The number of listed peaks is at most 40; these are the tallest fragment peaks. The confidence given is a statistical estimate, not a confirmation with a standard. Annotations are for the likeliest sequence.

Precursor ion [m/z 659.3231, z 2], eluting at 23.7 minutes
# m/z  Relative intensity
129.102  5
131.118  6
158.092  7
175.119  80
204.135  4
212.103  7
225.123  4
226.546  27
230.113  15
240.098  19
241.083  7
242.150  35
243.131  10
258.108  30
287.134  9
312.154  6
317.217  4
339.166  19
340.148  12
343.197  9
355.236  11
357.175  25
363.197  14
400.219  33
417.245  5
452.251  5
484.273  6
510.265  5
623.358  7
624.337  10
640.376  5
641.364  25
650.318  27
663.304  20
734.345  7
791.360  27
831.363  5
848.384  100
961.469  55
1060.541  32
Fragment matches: y1 (175.119) | y3 (363.197) | y6 (663.304) | y7 (734.345) | y8 (791.360) | y9 (848.384) | y10 (961.469) | y11 (1060.541) | b2 (258.108) | b3 (357.175) | y1-17 (158.092) | y9-17 (831.363) | b2-18 (240.098) | b2-17 (241.083) | b3-18 (339.166) | b3-17 (340.148) | b4-18 (452.251) | a2 (230.113) | precursor-18^2 (650.318)
Proposed sequence: QEVLGGAGQDTSR
Match confidence: confident, 99%
PTMs: none
Calculated monoisotopic mass: 1316.6321 Da
Precursor error: -0.3 ppm
Share of listed intensity explained: 68%
Cleavages seen: 8 of 12
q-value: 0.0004
Protein: Fibronectin type-III domain-containing protein (Ferpe_1845, H9UEF3)
Taxon: Fervidobacterium pennivorans

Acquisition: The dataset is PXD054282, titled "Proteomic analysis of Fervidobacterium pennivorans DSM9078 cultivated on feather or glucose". The specimen is from Fervidobacterium pennivorans DSM 9078. Recorded for this sample: strain: DSM 9078; genome: CP003260. The sample was digested using trypsin. The data come from Orbitrap Exploris 480.